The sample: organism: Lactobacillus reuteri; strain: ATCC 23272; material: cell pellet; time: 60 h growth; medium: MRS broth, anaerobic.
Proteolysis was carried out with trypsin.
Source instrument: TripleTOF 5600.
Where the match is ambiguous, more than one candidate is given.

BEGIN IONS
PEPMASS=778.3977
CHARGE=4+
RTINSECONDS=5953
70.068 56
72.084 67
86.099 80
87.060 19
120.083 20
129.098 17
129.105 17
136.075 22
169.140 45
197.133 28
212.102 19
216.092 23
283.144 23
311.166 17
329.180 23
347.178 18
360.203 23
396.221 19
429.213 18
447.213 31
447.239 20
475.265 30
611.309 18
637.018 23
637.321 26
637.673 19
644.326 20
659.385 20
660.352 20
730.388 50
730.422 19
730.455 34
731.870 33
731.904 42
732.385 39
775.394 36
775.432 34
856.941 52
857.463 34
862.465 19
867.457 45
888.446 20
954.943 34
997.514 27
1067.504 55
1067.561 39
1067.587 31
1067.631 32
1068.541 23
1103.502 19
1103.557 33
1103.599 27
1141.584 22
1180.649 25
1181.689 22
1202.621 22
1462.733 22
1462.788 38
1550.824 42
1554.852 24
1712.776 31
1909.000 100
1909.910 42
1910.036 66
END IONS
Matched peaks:
475.265  y4+
659.385  y6+ +AI
730.422  y7+ +A
867.457  y8+ +H
1067.561  y10+ +AE
1180.649  y11+ +I
1462.788  y14+ +PNA
731.904  y14++
856.941  y16++ +YS
1909.000  y18+ +PV
637.018  y18+++
329.180  b3+ +AKE
775.394  b7+
1103.557  b10+ +ITN
1202.621  b11+ +V
311.166  b3-H2O+
283.144  int. PNA
396.221  int. PNAI
70.068  Imm-P
86.099  Imm-L/I
120.083  Imm-F
136.075  Imm-Y
Ranked matches:
* AKELGFEITNVPVYSPNAIAEHAAIQTAR (confidence 0.90)
Modified residues: none
Formula: C139H220N38O43
Calculated mass: 3109.6196 Da
Precursor error: -18.6 ppm
Protein: (R)-2-hydroxyisocaproate dehydrogenase (Lreu_1692, A5VM57)
Location: 90-118
Species: Limosilactobacillus reuteri
Precursor neutral mass: 3109.562 Da
Stretches of unproven order: A1-E3, L4-E7, I8-N10, P12-V13, Y14-S15, P16-A18, A20-E21, A24-I25, Q26-R29